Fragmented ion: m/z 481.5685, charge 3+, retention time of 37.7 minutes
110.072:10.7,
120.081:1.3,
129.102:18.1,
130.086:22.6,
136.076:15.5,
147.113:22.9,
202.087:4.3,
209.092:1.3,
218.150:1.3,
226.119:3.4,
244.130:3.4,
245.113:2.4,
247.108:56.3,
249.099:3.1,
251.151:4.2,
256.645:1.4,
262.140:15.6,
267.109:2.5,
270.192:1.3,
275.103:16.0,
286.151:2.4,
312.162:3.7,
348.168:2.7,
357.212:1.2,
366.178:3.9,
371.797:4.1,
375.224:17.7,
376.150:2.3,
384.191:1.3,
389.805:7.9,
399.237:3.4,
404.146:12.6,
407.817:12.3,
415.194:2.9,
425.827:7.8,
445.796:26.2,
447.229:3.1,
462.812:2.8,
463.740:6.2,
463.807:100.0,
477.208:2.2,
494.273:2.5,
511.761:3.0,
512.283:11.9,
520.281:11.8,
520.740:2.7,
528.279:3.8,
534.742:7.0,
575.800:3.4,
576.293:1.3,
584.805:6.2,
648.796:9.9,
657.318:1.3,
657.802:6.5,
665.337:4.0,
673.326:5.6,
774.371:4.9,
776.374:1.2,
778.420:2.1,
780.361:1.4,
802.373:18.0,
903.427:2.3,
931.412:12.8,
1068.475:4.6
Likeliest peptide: [Gln->pyro-Glu]-QYELREEHLDK
Match probability: 50%
Other contenders: [Gln->pyro-Glu]-QYELREEHIDK, probability 50%
Assigned peaks under the best match:
110.072:10.7 (H immonium),
120.081:1.3 (?),
129.102:18.1 (y1-H2O),
130.086:22.6 (y1-NH3),
136.076:15.5 (Y immonium),
147.113:22.9 (y1),
202.087:4.3 (?),
209.092:1.3 (?),
218.150:1.3 (?),
226.119:3.4 (?),
244.130:3.4 (y2-H2O),
245.113:2.4 (y2-NH3),
247.108:56.3 (a2),
249.099:3.1 (int EH-H2O),
251.151:4.2 (int HL),
256.645:1.4 (y4^2+),
262.140:15.6 (y2),
267.109:2.5 (int EH),
270.192:1.3 (int LR),
275.103:16.0 (b2),
286.151:2.4 (int RE),
312.162:3.7 (y5-H2O^2+),
348.168:2.7 (?),
357.212:1.2 (y3-H2O),
366.178:3.9 (int HLD),
371.797:4.1 (?),
375.224:17.7 (y3),
376.150:2.3 (a3),
384.191:1.3 (?),
389.805:7.9 (?),
399.237:3.4 (int ELR),
404.146:12.6 (b3),
407.817:12.3 (?),
415.194:2.9 (int REE),
425.827:7.8 (?),
445.796:26.2 (?),
447.229:3.1 (?),
462.812:2.8 (?),
463.740:6.2 (y7^2+),
463.807:100.0 (?),
477.208:2.2 (?),
494.273:2.5 (y4-H2O),
511.761:3.0 (?),
512.283:11.9 (y4),
520.281:11.8 (y8^2+),
520.740:2.7 (?),
528.279:3.8 (int ELRE),
534.742:7.0 (b8^2+),
575.800:3.4 (y9-H2O^2+),
576.293:1.3 (y9-NH3^2+),
584.805:6.2 (y9^2+),
648.796:9.9 (b10^2+),
657.318:1.3 (?),
657.802:6.5 (?),
665.337:4.0 (?),
673.326:5.6 (b5),
774.371:4.9 (?),
776.374:1.2 (?),
778.420:2.1 (?),
780.361:1.4 (?),
802.373:18.0 (b6),
903.427:2.3 (a7),
931.412:12.8 (b7),
1068.475:4.6 (b8)

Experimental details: The sample was taken from Homo sapiens. Method used for fragmentation: HCD.